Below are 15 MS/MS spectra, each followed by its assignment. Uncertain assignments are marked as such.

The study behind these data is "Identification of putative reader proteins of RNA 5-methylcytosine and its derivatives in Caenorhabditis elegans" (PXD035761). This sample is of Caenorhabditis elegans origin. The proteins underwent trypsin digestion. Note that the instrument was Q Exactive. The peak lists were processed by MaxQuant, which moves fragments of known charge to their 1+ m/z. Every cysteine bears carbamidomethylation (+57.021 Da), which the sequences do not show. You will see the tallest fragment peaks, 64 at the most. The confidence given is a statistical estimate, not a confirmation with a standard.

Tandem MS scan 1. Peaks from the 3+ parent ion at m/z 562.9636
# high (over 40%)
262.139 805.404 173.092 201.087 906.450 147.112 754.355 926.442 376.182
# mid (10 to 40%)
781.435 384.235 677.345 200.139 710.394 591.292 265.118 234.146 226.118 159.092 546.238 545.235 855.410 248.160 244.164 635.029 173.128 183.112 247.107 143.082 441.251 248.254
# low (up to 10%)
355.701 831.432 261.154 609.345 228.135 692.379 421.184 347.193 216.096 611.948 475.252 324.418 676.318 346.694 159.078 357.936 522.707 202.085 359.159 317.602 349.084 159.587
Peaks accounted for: y1 +K 147.112; y2 +S 234.146; y6 677.345; y8 +GA 805.404; y9 +T 906.450; b2 +NL 228.135; b3 +R 384.235; b5 +PQ 609.345; b6 +T 710.394; b6²⁺ 355.701; b7 +A 781.435; b6-H2O 692.379; b6-H2O²⁺ 346.694; a2 200.139
Candidate: NLRPQTATGADTNLSK 99%

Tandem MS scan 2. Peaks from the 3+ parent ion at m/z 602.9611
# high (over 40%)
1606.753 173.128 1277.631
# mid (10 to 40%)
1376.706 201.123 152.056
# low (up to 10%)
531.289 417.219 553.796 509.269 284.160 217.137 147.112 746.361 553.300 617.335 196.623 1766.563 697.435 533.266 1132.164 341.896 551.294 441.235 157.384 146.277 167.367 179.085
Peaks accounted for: y5 417.219; y7 +SL 617.335; y11²⁺ 553.300; y13 +GD 1277.631; y14 +V 1376.706; y15²⁺ +D 746.361; y16 +D 1606.753; b2 +SL 201.123; a2 173.128
Candidate: SLDDVGDRQGFSLGAGGR 90%

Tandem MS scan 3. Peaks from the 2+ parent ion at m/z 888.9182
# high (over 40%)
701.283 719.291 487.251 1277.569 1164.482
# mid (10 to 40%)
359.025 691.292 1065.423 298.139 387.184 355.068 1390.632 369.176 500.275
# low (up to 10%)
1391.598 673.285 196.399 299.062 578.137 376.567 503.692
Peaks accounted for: y4 487.251; y9 1065.423; y10 +V 1164.482; y11 +I 1277.569; y12 +I 1390.632; b4 387.184; b5 +I 500.275; b3-H2O 298.139; b4-H2O 369.176
Candidate: ESVAIIVSDESCPNEK 90%

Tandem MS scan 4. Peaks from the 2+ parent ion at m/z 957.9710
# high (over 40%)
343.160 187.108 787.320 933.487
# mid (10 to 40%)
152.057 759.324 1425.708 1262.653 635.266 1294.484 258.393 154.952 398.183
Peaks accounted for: y9 933.487; y12 +TEV 1262.653; y13 +Y 1425.708; b3 +DVQ 343.160; a2 187.108
Candidate: DVQFYTEVGEITTDLGK 90%

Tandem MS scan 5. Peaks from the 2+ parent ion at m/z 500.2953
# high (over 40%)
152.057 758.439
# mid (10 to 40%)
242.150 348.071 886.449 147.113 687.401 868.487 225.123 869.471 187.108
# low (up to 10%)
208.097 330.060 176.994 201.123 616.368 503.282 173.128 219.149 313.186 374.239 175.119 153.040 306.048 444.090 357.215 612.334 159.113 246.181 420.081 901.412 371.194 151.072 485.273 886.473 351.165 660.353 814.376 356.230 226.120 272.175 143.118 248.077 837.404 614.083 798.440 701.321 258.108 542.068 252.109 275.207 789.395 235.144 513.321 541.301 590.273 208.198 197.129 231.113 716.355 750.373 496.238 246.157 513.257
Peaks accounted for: y1 +K 147.113; y2 +V 246.181; y3 +Q 374.239; y4 +E 503.282; y5 +L 616.368; y6 +A 687.401; y7 +A 758.439; b2 +LQ 242.150; b3 +A 313.186; y3-H2O 356.230; y3-NH3 357.215; y4-H2O 485.273; y8-H2O 868.487; y8-NH3 869.471; b2-NH3 225.123; int(EQ) 258.108; int(LEQ) 371.194
Candidate: LQAALEQVK 99%

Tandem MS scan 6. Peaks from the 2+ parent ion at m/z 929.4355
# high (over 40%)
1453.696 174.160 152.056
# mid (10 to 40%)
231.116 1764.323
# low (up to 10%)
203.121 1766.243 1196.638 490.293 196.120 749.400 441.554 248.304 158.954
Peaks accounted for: y4 490.293; y6 +CV 749.400; y12 1453.696; b2 +MV 231.116; a2 203.121
Candidate: MVSSPCGNYICVLTTR 90%

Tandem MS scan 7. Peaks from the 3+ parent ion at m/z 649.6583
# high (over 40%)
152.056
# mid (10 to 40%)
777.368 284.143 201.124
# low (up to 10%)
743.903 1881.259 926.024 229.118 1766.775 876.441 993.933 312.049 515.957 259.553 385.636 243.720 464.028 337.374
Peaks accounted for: y7 777.368; y8 +V 876.441; b2 +DL 229.118; a2 201.124
Candidate: DLVSDGEEILVSDEALSR 60%; anything else 40%

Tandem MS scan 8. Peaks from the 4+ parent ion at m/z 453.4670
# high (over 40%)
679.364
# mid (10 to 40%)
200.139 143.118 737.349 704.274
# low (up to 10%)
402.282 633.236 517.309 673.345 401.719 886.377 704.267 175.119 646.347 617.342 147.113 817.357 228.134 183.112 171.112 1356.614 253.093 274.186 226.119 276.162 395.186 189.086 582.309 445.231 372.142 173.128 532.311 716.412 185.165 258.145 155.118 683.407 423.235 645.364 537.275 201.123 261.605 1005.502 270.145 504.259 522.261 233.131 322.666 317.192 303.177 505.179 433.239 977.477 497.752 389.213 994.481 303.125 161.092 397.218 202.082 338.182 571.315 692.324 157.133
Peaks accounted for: y1 +K 147.113; y3 +VR 402.282; y4 +D 517.309; y5 +E 646.347; y6²⁺ +F 397.218; y8²⁺ +SN 497.752; b2 +HD 253.093; b4 +HD 505.179; b5 +Q 633.236; b6 +A 704.274; b7 +I 817.357; y7-H2O²⁺ 445.231; y8-NH3 977.477; b3-H2O 372.142; b8-H2O 886.377
Candidate: HDHDQAISNFEDVRK 99%

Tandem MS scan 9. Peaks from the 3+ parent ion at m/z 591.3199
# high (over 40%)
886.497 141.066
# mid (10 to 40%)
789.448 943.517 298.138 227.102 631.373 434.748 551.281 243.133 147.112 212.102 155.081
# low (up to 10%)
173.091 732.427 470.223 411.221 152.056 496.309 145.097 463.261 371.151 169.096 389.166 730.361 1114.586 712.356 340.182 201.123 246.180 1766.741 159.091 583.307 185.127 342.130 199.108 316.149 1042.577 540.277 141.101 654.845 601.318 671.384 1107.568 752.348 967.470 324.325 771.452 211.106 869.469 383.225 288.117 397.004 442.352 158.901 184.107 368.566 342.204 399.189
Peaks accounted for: y1 +K 147.112; y2 +V 246.180; y6 631.373; y7 +T 732.427; y8 +G 789.448; y9 +P 886.497; y10 +G 943.517; y11 +V 1042.577; b2 +AT 173.091; b3 +D 288.117; b4 +T 389.166; b6 +VL 601.318; b7 +E 730.361; y9-NH3 869.469; y9-H2O²⁺ 434.748; y10-H2O²⁺ 463.261; b2-H2O 155.081; b4-H2O 371.151; b5-H2O 470.223; b6-H2O 583.307; b7-H2O 712.356; a2 145.097; int(TV) 201.123; int(GPG) 212.102; int(LE) 243.133; int(DTV-H2O) 298.138; int(DTV) 316.149; int(VLE) 342.204; int(PGTGNL) 540.277
Candidate: ATDTVLEVGPGTGNLTVK 99%

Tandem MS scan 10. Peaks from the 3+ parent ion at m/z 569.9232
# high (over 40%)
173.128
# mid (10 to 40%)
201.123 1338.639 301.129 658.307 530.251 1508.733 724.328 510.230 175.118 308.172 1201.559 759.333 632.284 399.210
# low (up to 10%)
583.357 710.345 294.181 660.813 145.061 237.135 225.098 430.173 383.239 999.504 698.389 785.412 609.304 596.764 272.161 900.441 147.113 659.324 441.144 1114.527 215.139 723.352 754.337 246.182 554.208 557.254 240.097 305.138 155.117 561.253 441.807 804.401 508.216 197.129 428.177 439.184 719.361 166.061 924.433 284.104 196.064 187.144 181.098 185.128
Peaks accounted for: y1 +R 175.118; y3 +SH 399.210; y4 +M 530.251; y5 +Q 658.307; b2 +YH 301.129; b3 +E 430.173; b6 +ITD 759.333
Candidate: YHEITDYQQMSHR 99%

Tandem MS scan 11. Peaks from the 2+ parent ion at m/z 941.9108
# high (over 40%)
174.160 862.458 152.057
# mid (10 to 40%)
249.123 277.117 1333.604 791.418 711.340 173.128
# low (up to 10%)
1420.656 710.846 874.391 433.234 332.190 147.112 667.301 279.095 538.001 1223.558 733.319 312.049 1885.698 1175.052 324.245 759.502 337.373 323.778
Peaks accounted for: y1 +K 147.112; y3 +NA 332.190; y4 +T 433.234; y6 +DY 711.340; y7 +Y 874.391; y11 1333.604; y11²⁺ 667.301; y12 +S 1420.656; b2 +FE 277.117; a2 249.123
Candidate: FEADSPTNFYDYTNAK 99%

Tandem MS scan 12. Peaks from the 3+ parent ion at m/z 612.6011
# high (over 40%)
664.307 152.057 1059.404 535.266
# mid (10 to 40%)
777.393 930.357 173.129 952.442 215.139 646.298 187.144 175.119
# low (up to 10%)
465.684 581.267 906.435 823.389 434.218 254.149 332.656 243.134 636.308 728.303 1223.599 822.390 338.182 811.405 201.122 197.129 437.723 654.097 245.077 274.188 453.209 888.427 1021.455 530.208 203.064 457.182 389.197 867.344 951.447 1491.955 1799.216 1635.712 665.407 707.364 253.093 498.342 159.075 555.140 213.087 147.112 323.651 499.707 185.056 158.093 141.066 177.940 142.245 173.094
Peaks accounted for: y1 +R 175.119; y2 +V 274.188; y3 +C 434.218; y4 +T 535.266; y5 +E 664.307; y5²⁺ 332.656; y6 +I 777.393; y6²⁺ 389.197; y7 +E 906.435; y8 +D 1021.455; b2 +SI 201.122; b3 +H 338.182; b4 +D 453.209; b5 +Q 581.267; b6 +M(ox) 728.303; b8 +SD 930.357; b8²⁺ 465.684; b9 +E 1059.404; b9²⁺ 530.208; y1-NH3 158.093; y5-H2O 646.298; y5-H2O²⁺ 323.651; y7-H2O 888.427; a2 173.129; int(SD-H2O) 185.056; int(SD) 203.064; int(EI-CO) 215.139; int(EI) 243.134; int(DE) 245.077; int(HD) 253.093
Candidate: SIHDQM(ox)SDEIETCVR 99%

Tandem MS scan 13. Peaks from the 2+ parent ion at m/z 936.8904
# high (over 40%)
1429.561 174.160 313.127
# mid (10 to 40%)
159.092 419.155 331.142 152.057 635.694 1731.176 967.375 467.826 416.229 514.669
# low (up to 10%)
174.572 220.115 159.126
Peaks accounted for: y7 967.375; y11 1429.561; b3 +WSG 331.142; b3-H2O 313.127; immonium W 159.092
Candidate: WSGLPYSDCTWEDEK 60%; anything else 40%

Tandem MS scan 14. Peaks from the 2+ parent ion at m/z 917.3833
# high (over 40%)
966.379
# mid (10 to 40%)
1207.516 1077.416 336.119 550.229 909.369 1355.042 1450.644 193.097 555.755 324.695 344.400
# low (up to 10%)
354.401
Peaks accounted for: y4 550.229; y7 +TEE 909.369; y8 +G 966.379; y10 +LQ 1207.516; y9-NH3 1077.416; a2 193.097; int(YGD) 336.119
Candidate: GYYGDALQGTEEDCQK 90%

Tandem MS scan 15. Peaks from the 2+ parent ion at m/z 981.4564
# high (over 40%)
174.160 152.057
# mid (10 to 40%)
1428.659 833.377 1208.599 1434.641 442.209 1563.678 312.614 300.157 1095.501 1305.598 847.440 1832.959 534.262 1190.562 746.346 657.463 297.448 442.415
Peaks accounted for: y7 847.440; y10 +DLD 1190.562; y11 +D 1305.598; y12 +E 1434.641; y13 +E 1563.678; b3 +ADL 300.157
Candidate: ADLVEEDDLDLVEMEAR 90%